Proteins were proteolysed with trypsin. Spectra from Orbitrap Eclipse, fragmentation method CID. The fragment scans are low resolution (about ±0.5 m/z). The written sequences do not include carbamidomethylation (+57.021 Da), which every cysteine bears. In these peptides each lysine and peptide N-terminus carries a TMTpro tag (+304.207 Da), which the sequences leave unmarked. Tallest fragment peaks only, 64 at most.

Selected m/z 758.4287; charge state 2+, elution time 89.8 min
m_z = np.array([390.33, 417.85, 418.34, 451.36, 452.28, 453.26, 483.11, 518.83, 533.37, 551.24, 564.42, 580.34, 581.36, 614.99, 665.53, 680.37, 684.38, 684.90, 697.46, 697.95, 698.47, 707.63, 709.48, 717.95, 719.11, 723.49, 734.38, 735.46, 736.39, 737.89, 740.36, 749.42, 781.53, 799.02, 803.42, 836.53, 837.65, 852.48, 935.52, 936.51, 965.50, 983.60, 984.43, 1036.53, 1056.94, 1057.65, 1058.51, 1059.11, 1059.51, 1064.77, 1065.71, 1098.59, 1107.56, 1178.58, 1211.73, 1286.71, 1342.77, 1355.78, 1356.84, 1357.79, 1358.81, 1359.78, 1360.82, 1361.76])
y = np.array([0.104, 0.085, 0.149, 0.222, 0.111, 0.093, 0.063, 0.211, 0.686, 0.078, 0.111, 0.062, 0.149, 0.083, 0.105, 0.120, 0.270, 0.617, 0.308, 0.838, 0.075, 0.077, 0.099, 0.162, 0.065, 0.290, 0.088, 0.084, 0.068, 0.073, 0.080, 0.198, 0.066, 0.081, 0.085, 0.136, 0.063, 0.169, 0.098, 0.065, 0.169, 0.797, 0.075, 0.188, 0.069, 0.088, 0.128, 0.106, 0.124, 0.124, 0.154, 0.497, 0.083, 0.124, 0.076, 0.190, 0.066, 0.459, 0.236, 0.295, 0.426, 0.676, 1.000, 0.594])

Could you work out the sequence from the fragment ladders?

Precursor record: m/z 758.4287 | charge 2+ | neutral mass 1514.843 Da.

y ions in order from the C-terminus, measured from water plus a proton (19.018):
y(n) 551.24: +532.22 = a gap, not read here
y(n) 735.46: +184.22 = possibly A + L/I, or P + S
y(n) 836.53: +101.07 = T
y(n) 983.60: +147.07 = F
y(n) 1098.59: +114.99 = D
From the end of the y ladder to the whole peptide (MH+): 417.26 = L/I with the terminal +304.21

Series: b; read from: N-terminus; start: a proton (1.007):
b1 418.34: +417.33 = L/I with the terminal +304.21
b2 533.37: +115.03 = D
b3 680.37: +147.00 = F
b4 781.53: +101.16 = T
b5 852.48: +70.95 = A
b7 1036.53: +184.05 = possibly A + L/I, or P + S
b8 1107.56: +71.03 = A
b9 1178.58: +71.02 = A
From the end of the b ladder to the whole peptide (MH+, less water): 319.26 = possibly R + Y

The complement of y 551.24 lies 113.14 from b 852.48: L/I
The complement of y 551.24 lies 70.91 from b 1036.53: A

What the steps support is LDFTALAAA[319.26 Da]; they leave the rest open. Mass does not tell L from I, so L stands for either.

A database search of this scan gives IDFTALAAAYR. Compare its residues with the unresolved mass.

Gap 319.26 -> YR (319.164)
The whole peptide comes to 1514.842 Da, against 1514.843 measured.

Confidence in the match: 99%
Identified fragments: a1 at 390.33, b1 at 418.34, b2 at 533.37, y5 at 551.24, b3 at 680.37, y7 at 735.46, prec-18^2+ at 749.42, b4 at 781.53, y8 at 836.53, y8 isotope at 837.65, b5 at 852.48, b6 or y9-18 at 965.50, y9 at 983.60, y9 isotope at 984.43, b7 at 1036.53, y10 at 1098.59, b8 at 1107.56, b9 at 1178.58